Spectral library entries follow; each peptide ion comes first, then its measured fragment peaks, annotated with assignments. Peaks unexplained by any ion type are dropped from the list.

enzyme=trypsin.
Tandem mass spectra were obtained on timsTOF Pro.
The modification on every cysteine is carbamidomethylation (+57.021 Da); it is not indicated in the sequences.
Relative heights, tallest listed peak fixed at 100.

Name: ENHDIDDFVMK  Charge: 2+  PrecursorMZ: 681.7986
244.0893 7 "b2"
363.1339 8 "b3-18"
364.1164 9 "b3-17"
381.1467 11 "b3"
420.1547 21 "b7^2+"
496.1736 25 "b4"
524.2855 20 "y4"
560.2578 16 "y9^2+"
609.2640 11 "b5"
672.7905 40 "precursor-18^2+"
673.2856 100 "precursor-17^2+"
821.3031 22 "b7-18"
839.3062 22 "b7"
867.4082 11 "y7"
968.3625 14 "b8-18"
982.4384 32 "y8"
986.3747 16 "b8"
1068.4341 8 "b9-17"
1085.4528 15 "b9"
Match confidence: high

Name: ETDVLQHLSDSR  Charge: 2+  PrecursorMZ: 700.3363
262.1484 24 "y2"
346.1148 8 "b3"
379.2058 15 "internal LQH"
417.1927 10 "a4"
427.1744 17 "b4-18"
445.1890 42 "b4"
464.2060 26 "y4"
478.2512 16 "y8^2+"
527.7852 19 "y9^2+"
540.2607 13 "b5-18"
558.2747 14 "b5"
577.2987 12 "y5"
626.8184 10 "y11-18^2+"
691.3323 51 "precursor-18^2+"
691.8331 57 "precursor-17^2+"
697.3121 8 "y6-17"
714.3469 99 "y6"
823.3807 26 "b7"
825.3694 13 "y7-17"
842.4003 100 "y7"
936.4623 16 "b8"
937.4767 18 "y8-18"
938.4678 10 "y8-17"
955.4839 34 "y8"
1054.5681 9 "y9"
1121.5150 10 "b10-17"
1138.5272 11 "b10"
1139.5206 14 "b10 M+1"
Match confidence: high

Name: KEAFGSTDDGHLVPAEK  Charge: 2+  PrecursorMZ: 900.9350
444.2396 100 "y4"
543.3066 28 "y5"
721.3404 57 "b7"
827.8864 65 "b16^2+"
892.4318 82 "precursor-17^2+"
1008.4012 41 "b10"
1145.4678 66 "b11"
1181.5579 48 "y11"
1325.6316 18 "y13"
1357.6439 33 "b13"
1525.7014 75 "b15"
Match confidence: high

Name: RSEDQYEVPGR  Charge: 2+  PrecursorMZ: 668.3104
329.1896 26 "y3"
373.1819 10 "b3"
428.2549 45 "y4"
454.6822 9 "b7^2+"
488.1989 54 "b4"
520.2366 9 "internal QYEV"
557.2919 16 "y5"
616.2577 15 "b5"
659.3104 9 "precursor-18^2+"
659.8016 100 "precursor-17^2+"
848.4120 63 "y7"
908.3691 45 "b7"
963.4392 17 "y8"
1007.4362 23 "b8"
1179.5337 13 "y10"
Match confidence: high